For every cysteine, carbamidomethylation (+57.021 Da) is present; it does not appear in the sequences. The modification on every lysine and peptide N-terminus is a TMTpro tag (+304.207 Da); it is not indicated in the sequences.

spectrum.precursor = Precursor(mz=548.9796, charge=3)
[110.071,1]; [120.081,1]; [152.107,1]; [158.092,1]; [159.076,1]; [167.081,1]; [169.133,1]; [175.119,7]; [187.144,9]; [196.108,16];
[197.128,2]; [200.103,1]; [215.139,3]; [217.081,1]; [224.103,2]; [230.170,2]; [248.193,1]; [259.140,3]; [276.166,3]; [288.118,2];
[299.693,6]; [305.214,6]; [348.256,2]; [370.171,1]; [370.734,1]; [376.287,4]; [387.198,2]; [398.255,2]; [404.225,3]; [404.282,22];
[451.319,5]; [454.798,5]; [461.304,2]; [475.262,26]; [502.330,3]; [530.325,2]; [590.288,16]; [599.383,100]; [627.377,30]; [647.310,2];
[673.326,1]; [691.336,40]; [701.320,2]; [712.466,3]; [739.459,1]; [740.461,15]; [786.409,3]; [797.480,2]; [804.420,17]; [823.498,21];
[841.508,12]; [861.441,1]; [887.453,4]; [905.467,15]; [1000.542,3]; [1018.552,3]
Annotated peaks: y1 +R 175.119, y2 +T 276.166, y3 +Q 404.225, y4 +A 475.262, y5 +D 590.288, y6 +T 691.336, y7 +L 804.420, y8 +T 905.467, y9 +L 1018.552, b1 +V 404.282, b2 +G 461.304, b3 +S(-h2o) 530.325, b4 +P 627.377, b5 +L 740.461, b6 +T 841.508, y1-NH3 158.092, y2-NH3 259.140, y3-NH3 387.198, y6-H2O 673.326, y7-H2O 786.409, y8-H2O 887.453, y9-H2O 1000.542, b6-H2O 823.498, a1 376.287, a3 502.330, a4 599.383, a5 712.466, int. S(-h2o)P 167.081, int. LT-CO 187.144, int. LT-H2O 197.128, int. AQ 200.103, int. LT 215.139, int. TD 217.081, int. GS(-h2o)P 224.103, int. TDA 288.118, cleaved tag 305.214
Top hit: VGS(-h2o)PLTLTDAQTR
ID confidence: 90%
Monoisotopic mass: 1643.9167 Da
Mass error: +0.1 ppm
Share of listed intensity explained: 88%
Cleavages seen: 12 of 12
Source protein: Plakophilin 4 (Pkp4, F1M2K6)
Location: 267-279
Organism: Rattus norvegicus
Precursor neutral mass: 1643.917 Da
Stretches of unproven order: none

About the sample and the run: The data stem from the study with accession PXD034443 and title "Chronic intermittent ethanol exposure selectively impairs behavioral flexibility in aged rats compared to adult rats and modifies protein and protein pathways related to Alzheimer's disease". Material from Rattus norvegicus was analysed. Experimental condition: material: hippocampus; time: aged (70 weeks old at start); extract: phosphopeptide enrichment; tmt mix: ethanol gavage and water gavage rats; fraction: 11. Protease: trypsin. Mass spectrometer used: Q Exactive HF.